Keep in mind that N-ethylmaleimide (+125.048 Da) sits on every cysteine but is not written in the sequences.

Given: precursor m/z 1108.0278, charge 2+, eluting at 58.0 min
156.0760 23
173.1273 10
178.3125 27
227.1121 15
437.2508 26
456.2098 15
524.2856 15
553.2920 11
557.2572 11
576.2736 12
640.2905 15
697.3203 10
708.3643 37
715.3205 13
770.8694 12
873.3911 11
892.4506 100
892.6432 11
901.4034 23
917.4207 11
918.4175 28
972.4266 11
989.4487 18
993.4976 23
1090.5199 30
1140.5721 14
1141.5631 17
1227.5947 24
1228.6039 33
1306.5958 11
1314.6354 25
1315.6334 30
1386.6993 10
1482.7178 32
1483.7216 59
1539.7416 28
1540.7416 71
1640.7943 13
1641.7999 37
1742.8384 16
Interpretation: SISDATTGPASSFTPSPSSPIAH
ID confidence: confident, 99%
Formula: C95H147N25O36; Monoisotopic mass: 2214.0441 Da; Mass error: -1.4 ppm; Explained intensity: 52%; Bond coverage: 13 of 22; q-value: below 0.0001; Protein: Uncharacterized protein (FGENESH: predicted gene_5.562, A0A0K3CIV0); Protein positions: 2-24; Observed mass: 2214.041 Da; Peptide ends: one end was not made by the enzyme; Order not shown by the fragments: S1-T6, P9-A10, P15-S16, P17-S18, P20-I21
Ion assignments: y1 = 156.0760, a2 = 173.1273, y2 = 227.1121, y4 = 437.2508, b5-H2O = 456.2098, y5 = 524.2856, b6-H2O = 557.2572, y7 = 708.3643, b8-H2O = 715.3205, y9 = 892.4506, y10 = 993.4976, y11 = 1140.5721, y12 = 1227.5947, y12 isotope = 1228.6039, y13 = 1314.6354, y13 isotope = 1315.6334, y15 = 1482.7178, y16 = 1539.7416, y17 = 1640.7943

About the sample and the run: Organisms in this study: Yarrowia lipolytica and Rhodotorula toruloides. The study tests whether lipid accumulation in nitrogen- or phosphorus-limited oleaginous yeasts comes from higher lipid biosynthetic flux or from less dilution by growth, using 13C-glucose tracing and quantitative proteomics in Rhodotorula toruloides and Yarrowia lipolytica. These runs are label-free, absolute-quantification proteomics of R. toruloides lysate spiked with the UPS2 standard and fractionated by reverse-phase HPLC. The sample: strain: IFO0880; material: cells; method: label-free data-dependent acquisition, Orbitrap Fusion Lumos. Digestion: trypsin. The data were collected using HCD fragmentation.